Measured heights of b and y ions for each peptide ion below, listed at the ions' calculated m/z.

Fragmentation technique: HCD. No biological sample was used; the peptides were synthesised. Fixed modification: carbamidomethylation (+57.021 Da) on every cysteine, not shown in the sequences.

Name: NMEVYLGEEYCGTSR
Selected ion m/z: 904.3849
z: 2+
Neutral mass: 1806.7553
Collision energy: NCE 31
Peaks
#1 175.119 6 <y1>
#2 246.091 71 <b2>
#3 262.151 4 <y2>
#4 363.199 2 <y3>
#5 375.133 78 <b3>
#6 420.220 9 <y4>
#7 474.202 22 <b4>
#8 580.251 9 <y5>
#9 637.265 5 <b5>
#10 743.314 20 <y6>
#11 750.349 1 <b6>
#12 872.357 19 <y7>
#13 1001.399 16 <y8>
#14 1058.421 100 <y9>
#15 1171.505 48 <y10>
#16 1334.568 60 <y11>
#17 1433.637 22 <y12>
#18 1562.679 12 <y13>
END

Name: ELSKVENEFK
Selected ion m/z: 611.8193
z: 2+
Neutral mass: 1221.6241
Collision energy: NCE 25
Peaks
#1 147.113 31 <y1>
#2 243.134 27 <b2>
#3 294.181 85 <y2>
#4 330.166 6 <b3>
#5 423.224 4 <y3>
#6 447.240 13 <y7++>
#7 458.261 7 <b4>
#8 465.232 3 <b8++>
#9 490.756 100 <y8++>
#10 537.267 22 <y4>
#11 547.298 42 <y9++>
#12 557.329 15 <b5>
#13 666.309 48 <y5>
#14 686.372 9 <b6>
#15 765.378 69 <y6>
#16 800.415 4 <b7>
#17 893.473 24 <y7>
#18 929.457 29 <b8>
#19 980.505 63 <y8>
#20 1076.526 13 <b9>
END

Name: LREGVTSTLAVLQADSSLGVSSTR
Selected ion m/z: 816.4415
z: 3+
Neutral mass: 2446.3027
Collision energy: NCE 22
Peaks
#1 175.119 15 <y1>
#2 363.199 17 <y3>
#3 450.231 50 <y4>
#4 479.272 11 <b9++>
#5 514.790 41 <b10++>
#6 549.299 24 <y5>
#7 564.325 38 <b11++>
#8 604.299 11 <y12++>
#9 606.321 100 <y6>
#10 620.867 18 <b12++>
#11 684.896 31 <b13++>
#12 710.376 10 <y14++>
#13 719.405 23 <y7>
#14 720.414 42 <b14++>
#15 777.928 13 <b15++>
#16 821.444 16 <b16++>
#17 893.469 41 <y9>
#18 1008.496 72 <y10>
#19 1028.573 31 <b10>
#20 1079.533 53 <y11>
#21 1127.642 24 <b11>
#22 1207.591 40 <y12>
END

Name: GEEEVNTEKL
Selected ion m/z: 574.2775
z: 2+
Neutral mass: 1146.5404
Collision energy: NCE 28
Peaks
#1 132.102 9 <y1>
#2 187.071 100 <b2>
#3 260.197 34 <y2>
#4 316.114 25 <b3>
#5 352.203 3 <y6++>
#6 389.239 12 <y3>
#7 445.157 21 <b4>
#8 481.245 6 <y8++>
#9 490.287 23 <y4>
#10 544.225 12 <b5>
#11 604.330 67 <y5>
#12 658.268 2 <b6>
#13 703.398 61 <y6>
#14 759.316 3 <b7>
#15 832.441 62 <y7>
#16 888.358 5 <b8>
#17 961.484 89 <y8>
#18 1016.453 2 <b9>
END

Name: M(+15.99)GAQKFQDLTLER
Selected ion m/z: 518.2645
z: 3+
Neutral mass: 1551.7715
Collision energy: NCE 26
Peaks
#1 175.119 26 <y1>
#2 205.064 34 <b2>
#3 259.650 10 <y4++>
#4 276.101 22 <b3>
#5 304.162 29 <y2>
#6 417.246 55 <y3>
#7 461.708 31 <b8++>
#8 575.317 14 <y9++>
#9 631.377 50 <y5>
#10 639.346 42 <y10++>
#11 674.865 46 <y11++>
#12 703.375 100 <y12++>
#13 746.404 65 <y6>
#14 874.463 16 <y7>
#15 922.409 16 <b8>
#16 1021.531 14 <y8>
END

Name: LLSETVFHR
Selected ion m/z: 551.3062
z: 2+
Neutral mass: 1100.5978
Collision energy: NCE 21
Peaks
#1 175.119 9 <y1>
#2 227.175 36 <b2>
#3 312.178 7 <y2>
#4 314.207 6 <b3>
#5 438.222 58 <y7++>
#6 443.250 5 <b4>
#7 459.246 16 <y3>
#8 494.764 19 <y8++>
#9 544.298 2 <b5>
#10 558.315 12 <y4>
#11 643.366 4 <b6>
#12 659.362 19 <y5>
#13 788.405 12 <y6>
#14 875.437 100 <y7>
#15 927.493 6 <b8>
#16 988.521 2 <y8>
END

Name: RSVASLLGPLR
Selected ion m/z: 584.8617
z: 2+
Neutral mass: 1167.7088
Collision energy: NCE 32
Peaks
#1 175.119 100 <y1>
#2 244.140 3 <b2>
#3 364.227 4 <b7++>
#4 385.256 4 <y3>
#5 392.737 8 <b8++>
#6 441.264 7 <b9++>
#7 442.277 14 <y4>
#8 501.278 10 <b5>
#9 555.361 25 <y5>
#10 614.362 26 <b6>
#11 668.445 6 <y6>
#12 727.446 49 <b7>
#13 755.477 24 <y7>
#14 784.468 83 <b8>
#15 826.515 26 <y8>
#16 925.583 27 <y9>
#17 994.604 52 <b10>
#18 1012.615 80 <y10>
END

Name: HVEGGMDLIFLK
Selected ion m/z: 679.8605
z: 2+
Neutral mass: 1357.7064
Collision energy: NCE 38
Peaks
#1 147.113 60 <y1>
#2 237.135 100 <b2>
#3 260.197 46 <y2>
#4 306.134 1 <b6++>
#5 363.647 5 <b7++>
#6 366.177 13 <b3>
#7 407.265 55 <y3>
#8 420.189 2 <b8++>
#9 423.199 4 <b4>
#10 476.731 1 <b9++>
#11 480.220 9 <b5>
#12 520.349 14 <y4>
#13 611.261 11 <b6>
#14 633.433 9 <y5>
#15 726.288 75 <b7>
#16 748.460 2 <y6>
#17 839.372 75 <b8>
#18 879.501 1 <y7>
#19 936.522 1 <y8>
#20 952.456 33 <b9>
#21 993.544 5 <y9>
#22 1099.524 7 <b10>
#23 1122.586 11 <y10>
#24 1212.608 1 <b11>
#25 1221.655 4 <y11>
END

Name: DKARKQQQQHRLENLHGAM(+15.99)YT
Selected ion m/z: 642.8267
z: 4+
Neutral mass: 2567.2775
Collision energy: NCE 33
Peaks
#1 120.066 25 <y1>
#2 244.129 2 <b2>
#3 283.129 25 <y2>
#4 364.214 3 <b6++>
#5 428.243 2 <b7++>
#6 430.164 2 <y3>
#7 492.273 2 <b8++>
#8 549.633 1 <b13+++>
#9 556.302 19 <b9++>
#10 587.647 7 <b14+++>
#11 625.342 13 <b15+++>
#12 671.028 17 <b16+++>
#13 690.035 53 <b17+++>
#14 702.882 2 <b11++>
#15 713.714 72 <b18+++>
#16 762.726 100 <b19+++>
#17 775.726 5 <y19+++>
#18 817.080 8 <b20+++>
#19 823.945 3 <b13++>
#20 880.967 7 <b14++>
#21 937.509 17 <b15++>
#22 1006.038 5 <b16++>
END

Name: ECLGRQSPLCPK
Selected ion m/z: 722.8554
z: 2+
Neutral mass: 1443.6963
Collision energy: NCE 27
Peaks
#1 147.113 10 <y1>
#2 244.166 100 <y2>
#3 404.196 20 <y3>
#4 601.276 13 <b10++>
#5 614.333 17 <y5>
#6 658.334 21 <y11++>
#7 831.378 16 <b7>
#8 1041.515 43 <b9>
#9 1201.545 72 <b10>
END

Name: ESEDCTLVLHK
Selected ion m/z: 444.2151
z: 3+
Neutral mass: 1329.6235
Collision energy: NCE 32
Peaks
#1 147.113 24 <y1>
#2 199.132 2 <y3++>
#3 217.082 17 <b2>
#4 248.666 6 <y4++>
#5 284.172 100 <y2>
#6 305.208 4 <y5++>
#7 355.732 4 <y6++>
#8 397.256 80 <y3>
#9 435.747 17 <y7++>
#10 461.151 3 <b4>
#11 493.260 14 <y8++>
#12 496.324 95 <y4>
#13 557.782 4 <y9++>
#14 609.408 57 <y5>
#15 710.456 37 <y6>
#16 870.487 8 <y7>
#17 985.514 8 <y8>
END

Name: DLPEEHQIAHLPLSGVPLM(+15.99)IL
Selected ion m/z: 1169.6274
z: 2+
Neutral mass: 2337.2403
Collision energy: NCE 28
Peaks
#1 229.118 1 <b2>
#2 392.221 12 <y3>
#3 455.214 1 <b4>
#4 505.305 2 <y4>
#5 584.256 1 <b5>
#6 602.358 100 <y5>
#7 642.323 1 <b11++>
#8 701.427 2 <y6>
#9 721.315 3 <b6>
#10 747.391 1 <b13++>
#11 758.448 2 <y7>
#12 790.907 1 <b14++>
#13 819.418 6 <b15++>
#14 845.480 3 <y8>
#15 849.374 6 <b7>
#16 868.952 24 <b16++>
#17 878.003 2 <y16++>
#18 917.478 5 <b17++>
#19 942.524 1 <y17++>
#20 958.564 1 <y9>
#21 962.458 8 <b8>
#22 974.020 11 <b18++>
#23 1033.495 7 <b9>
#24 1047.538 27 <b19++>
#25 1055.617 30 <y10>
#26 1104.080 20 <b20++>
#27 1112.114 7 <y20++>
#28 1168.701 3 <y11>
#29 1170.554 9 <b10>
#30 1283.638 21 <b11>
#31 1305.760 2 <y12>
#32 1376.797 2 <y13>
#33 1493.775 1 <b13>
END

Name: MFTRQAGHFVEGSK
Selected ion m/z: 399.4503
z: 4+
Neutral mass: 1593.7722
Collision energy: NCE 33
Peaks
#1 147.113 77 <y1>
#2 234.145 33 <y2>
#3 279.116 5 <b2>
#4 291.166 99 <y3>
#5 333.676 4 <y6++>
#6 368.184 4 <b6++>
#7 402.206 88 <y7++>
#8 405.879 3 <y11+++>
#9 420.209 90 <y4>
#10 430.717 7 <y8++>
#11 439.562 43 <y12+++>
#12 465.224 18 <b8++>
#13 466.235 7 <y9++>
#14 488.585 84 <y13+++>
#15 519.277 99 <y5>
#16 538.758 3 <b9++>
#17 588.293 9 <b10++>
#18 608.315 8 <y11++>
#19 658.839 12 <y12++>
#20 666.346 100 <y6>
#21 792.382 21 <b7>
#22 803.405 7 <y7>
#23 860.426 4 <y8>
#24 929.441 4 <b8>
#25 931.463 4 <y9>
END

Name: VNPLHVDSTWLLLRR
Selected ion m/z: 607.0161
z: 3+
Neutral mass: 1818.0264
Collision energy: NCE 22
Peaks
#1 175.119 2 <y1>
#2 214.119 25 <b2>
#3 311.171 3 <b3>
#4 424.255 2 <b4>
#5 522.819 3 <y8++>
#6 561.314 2 <b5>
#7 575.288 1 <b10++>
#8 580.333 3 <y9++>
#9 629.867 10 <y10++>
#10 660.383 1 <b6>
#11 698.396 28 <y11++>
#12 754.938 7 <y12++>
#13 775.410 1 <b7>
#14 803.465 100 <y13++>
#15 822.965 1 <b14++>
#16 860.486 3 <y14++>
#17 1149.569 1 <b10>
END